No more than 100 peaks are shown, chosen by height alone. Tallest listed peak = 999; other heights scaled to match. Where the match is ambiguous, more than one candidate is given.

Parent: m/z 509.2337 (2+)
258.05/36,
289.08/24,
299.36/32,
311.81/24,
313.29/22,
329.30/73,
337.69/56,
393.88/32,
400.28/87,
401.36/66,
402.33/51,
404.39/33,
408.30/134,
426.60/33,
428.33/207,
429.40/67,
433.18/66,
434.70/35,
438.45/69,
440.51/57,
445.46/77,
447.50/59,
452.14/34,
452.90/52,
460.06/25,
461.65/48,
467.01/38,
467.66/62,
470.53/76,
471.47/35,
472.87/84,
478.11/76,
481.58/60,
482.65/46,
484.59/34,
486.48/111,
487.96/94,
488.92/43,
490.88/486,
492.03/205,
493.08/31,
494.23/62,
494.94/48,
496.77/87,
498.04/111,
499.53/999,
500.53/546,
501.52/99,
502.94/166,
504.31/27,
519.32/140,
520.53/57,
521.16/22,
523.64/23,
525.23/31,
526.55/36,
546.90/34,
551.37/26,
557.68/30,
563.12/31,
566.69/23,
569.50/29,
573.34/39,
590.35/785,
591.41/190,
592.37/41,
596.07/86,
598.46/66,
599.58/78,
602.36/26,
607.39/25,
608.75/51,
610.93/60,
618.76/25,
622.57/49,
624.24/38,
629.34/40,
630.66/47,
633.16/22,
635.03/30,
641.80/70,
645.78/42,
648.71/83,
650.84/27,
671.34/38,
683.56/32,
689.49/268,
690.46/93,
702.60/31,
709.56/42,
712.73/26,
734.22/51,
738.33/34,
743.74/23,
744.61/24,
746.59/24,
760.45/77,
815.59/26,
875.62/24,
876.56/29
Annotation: b(4) at 329.30; a(5) at 400.28; b(5) at 428.33; b(5) iso1 at 429.40; y(5) at 519.32; y(6)-NH3 at 573.34; y(6) at 590.35; y(6) iso1 at 591.41; y(7) at 689.49; y(7) iso1 at 690.46; y(8) at 760.45
Likeliest peptide: AADAVADDGGR
P(correct): 99%
Mods: none
Theoretical neutral mass: 1016.4523 Da
Error: +0.5 ppm
Cleavages seen: 4 of 10
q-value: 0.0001
Protein: Damage-control phosphatase ARMT1-like metal-binding domain-containing protein (SELMODRAFT_447908, D8T3E1)
Residues: 141-151
Observed mass: 1016.453 Da

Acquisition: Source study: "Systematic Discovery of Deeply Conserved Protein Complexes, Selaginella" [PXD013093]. Species: Selaginella moellendorffii. Conditions of this sample: run type: fraction series; material: green tissue; extract: native protein extract, size exclusion chromatography; fraction: SEC fraction 26. Digestion of the proteins employed trypsin. The instrument was Orbitrap Fusion Lumos. Low-resolution MS/MS; allow 0.5 m/z on fragment masses.